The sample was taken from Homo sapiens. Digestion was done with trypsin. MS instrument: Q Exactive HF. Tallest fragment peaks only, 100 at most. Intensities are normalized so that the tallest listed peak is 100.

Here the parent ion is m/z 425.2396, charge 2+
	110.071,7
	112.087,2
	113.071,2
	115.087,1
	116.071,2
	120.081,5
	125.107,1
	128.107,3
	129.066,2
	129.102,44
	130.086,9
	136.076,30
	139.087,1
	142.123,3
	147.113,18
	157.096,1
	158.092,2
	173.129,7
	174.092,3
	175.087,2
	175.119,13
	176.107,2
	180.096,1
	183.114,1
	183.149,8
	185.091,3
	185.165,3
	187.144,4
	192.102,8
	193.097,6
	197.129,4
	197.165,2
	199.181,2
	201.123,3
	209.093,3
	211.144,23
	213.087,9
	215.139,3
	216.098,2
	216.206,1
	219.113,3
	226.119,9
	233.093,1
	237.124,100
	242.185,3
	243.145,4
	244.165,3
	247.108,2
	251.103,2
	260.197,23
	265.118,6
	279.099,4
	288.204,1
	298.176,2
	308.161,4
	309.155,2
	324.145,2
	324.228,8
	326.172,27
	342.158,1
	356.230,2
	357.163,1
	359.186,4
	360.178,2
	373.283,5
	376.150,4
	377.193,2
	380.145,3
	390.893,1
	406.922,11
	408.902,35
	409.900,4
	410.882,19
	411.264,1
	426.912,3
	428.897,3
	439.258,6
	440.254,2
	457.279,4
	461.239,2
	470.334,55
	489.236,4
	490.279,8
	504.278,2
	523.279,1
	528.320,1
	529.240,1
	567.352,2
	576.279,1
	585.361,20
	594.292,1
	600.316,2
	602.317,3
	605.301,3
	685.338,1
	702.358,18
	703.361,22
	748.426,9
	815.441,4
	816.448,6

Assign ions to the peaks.
mz,ion
129.102,y1-H2O
130.086,y1-NH3
136.076,immonium Y
147.113,y1
183.149,int PL-CO
185.091,int DP-CO
211.144,int PL
213.087,int DP
237.124,a2
242.185,y2-H2O
247.108,b2-H2O
251.103,int YD-CO
260.197,y2
265.118,b2
279.099,int YD
324.228,int PLI
326.172,int DPL
373.283,y3
376.150,int YDP
380.145,b3
439.258,int DPLI
470.334,y4
489.236,int YDPL
567.352,y5-H2O
585.361,y5
703.361,b6
748.426,y6

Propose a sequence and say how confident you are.
TYDPLIK
Reliability: 99%
Could also be: -

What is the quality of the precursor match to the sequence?
The calculated value is m/z 425.2395, and the resulting error is +0.3 ppm.

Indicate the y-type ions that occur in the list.
y1, y2, y3, y4, y5 and y6.

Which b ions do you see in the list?
b2, b3 and b6.

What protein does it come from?
Semaphorin-3D (SEMA3D, O95025), residues 402 to 408.